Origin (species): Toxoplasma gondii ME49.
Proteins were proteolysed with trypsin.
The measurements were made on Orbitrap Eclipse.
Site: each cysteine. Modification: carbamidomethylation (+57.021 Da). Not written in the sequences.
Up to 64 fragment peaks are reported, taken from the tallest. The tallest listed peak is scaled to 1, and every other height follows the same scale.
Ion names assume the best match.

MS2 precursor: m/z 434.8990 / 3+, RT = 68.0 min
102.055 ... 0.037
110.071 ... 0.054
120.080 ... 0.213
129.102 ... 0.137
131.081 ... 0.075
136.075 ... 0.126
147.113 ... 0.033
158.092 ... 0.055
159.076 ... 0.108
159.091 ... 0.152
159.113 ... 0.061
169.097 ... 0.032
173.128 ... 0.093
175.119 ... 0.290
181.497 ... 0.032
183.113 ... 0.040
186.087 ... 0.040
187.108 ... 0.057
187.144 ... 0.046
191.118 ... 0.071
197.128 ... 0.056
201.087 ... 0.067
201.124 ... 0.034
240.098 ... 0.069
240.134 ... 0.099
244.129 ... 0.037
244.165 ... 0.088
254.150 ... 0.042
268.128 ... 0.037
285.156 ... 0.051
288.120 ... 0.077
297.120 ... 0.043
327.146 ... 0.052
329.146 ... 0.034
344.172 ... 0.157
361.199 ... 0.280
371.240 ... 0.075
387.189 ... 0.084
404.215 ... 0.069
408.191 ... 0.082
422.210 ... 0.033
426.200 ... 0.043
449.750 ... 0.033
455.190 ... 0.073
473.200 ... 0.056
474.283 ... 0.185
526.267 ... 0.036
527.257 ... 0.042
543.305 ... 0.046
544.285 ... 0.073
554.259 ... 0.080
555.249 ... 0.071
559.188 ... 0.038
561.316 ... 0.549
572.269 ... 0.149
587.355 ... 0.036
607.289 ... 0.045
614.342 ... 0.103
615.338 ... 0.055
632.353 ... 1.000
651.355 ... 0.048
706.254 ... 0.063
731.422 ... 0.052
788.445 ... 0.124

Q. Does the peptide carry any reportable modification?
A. No reportable modification.

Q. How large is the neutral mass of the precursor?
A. In daltons, 1301.675, from (m/z − 1.00728) × 3.

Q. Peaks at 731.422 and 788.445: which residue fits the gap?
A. gap=57.023; residue=glycine (G); residue mass=57.021

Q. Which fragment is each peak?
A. {"y1+ +R": 175.119, "y2+ +W": 361.199, "y3+ +L": 474.283, "y4+ +S": 561.316, "y5+ +A": 632.353, "y6+ +V": 731.422, "y7+ +G": 788.445, "b2+ +VS": 187.108, "b4+ +AE": 387.189, "b6+ +QG": 572.269, "y1-NH3+": 158.092, "y2-NH3+": 344.172, "y4-H2O+": 543.305, "y4-NH3+": 544.285, "y5-H2O+": 614.342, "y8-H2O++": 449.750, "b2-H2O+": 169.097, "b3-H2O+": 240.134, "b6-H2O+": 554.259, "a2+": 159.113, "internal SA-CO": 131.081, "internal SA": 159.076, "internal SL-CO": 173.128, "internal SL-H2O": 183.113, "internal QG": 186.087, "internal AE": 201.087, "internal SL": 201.124, "internal QGV": 285.156, "internal SAE": 288.120, "internal AEQ": 329.146, "imm(E)": 102.055, "imm(W)": 159.091}

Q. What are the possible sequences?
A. VSAEQGVASLWR, probability 99%

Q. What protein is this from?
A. ADP/ATP translocase (TGME49_249900, A0A125YLS6), residues 79 to 90.